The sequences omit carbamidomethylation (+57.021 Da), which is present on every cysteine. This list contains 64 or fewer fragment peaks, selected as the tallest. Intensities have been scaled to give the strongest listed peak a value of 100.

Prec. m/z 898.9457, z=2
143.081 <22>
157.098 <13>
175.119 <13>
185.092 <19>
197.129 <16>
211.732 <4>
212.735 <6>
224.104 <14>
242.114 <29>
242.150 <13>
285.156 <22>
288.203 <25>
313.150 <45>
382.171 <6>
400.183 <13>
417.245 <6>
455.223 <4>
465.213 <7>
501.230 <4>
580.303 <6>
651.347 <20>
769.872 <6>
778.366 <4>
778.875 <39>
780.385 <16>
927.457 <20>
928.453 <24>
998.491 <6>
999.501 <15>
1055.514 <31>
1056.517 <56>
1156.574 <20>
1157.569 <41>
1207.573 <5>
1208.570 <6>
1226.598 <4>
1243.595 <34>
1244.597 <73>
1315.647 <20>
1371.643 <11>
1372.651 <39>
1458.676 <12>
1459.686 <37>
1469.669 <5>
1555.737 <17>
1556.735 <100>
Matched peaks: y1 = 175.119 | y2 = 288.203 | y3 = 417.245 | y4 = 580.303 | y5 = 651.347 | y6 = 780.385 | y7 = 927.457 | y8 = 998.491 | y9 = 1055.514 | y10 = 1156.574 | y11 = 1243.595 | y13 = 1371.643 | y14 = 1458.676 | y15 = 1555.737 | y15(2+) = 778.366 | b2 = 143.081 | b3 = 242.150 | b12-18 = 999.501 | internal-PSG-18 = 224.104 | internal-PSG = 242.114 | internal-PSGA = 313.150 | internal-PSGAS = 400.183 | internal-PSGAST = 501.230 | y7+i = 928.453
First choice: AAVPSGASTGAFEAYELR [99%]
Precursor error: +1.5 ppm | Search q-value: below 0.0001 | Measured neutral mass: 1795.877 Da | Residues whose order the peaks leave open: G6-A7

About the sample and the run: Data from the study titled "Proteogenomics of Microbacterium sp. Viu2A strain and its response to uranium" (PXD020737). The analysed material came from Microbacterium sp. Shotgun proteomics of the bacterium Microbacterium sp. Viu2A exposed to 10 µM uranyl nitrate versus an unexposed control. Cells were sampled 30 min, 4 h and 24 h after exposure, and proteins were identified against a database derived from the strain's complete genome. Sample conditions: strain: Viu2A. The digesting enzyme was trypsin. Acquisition was done on Q Exactive HF.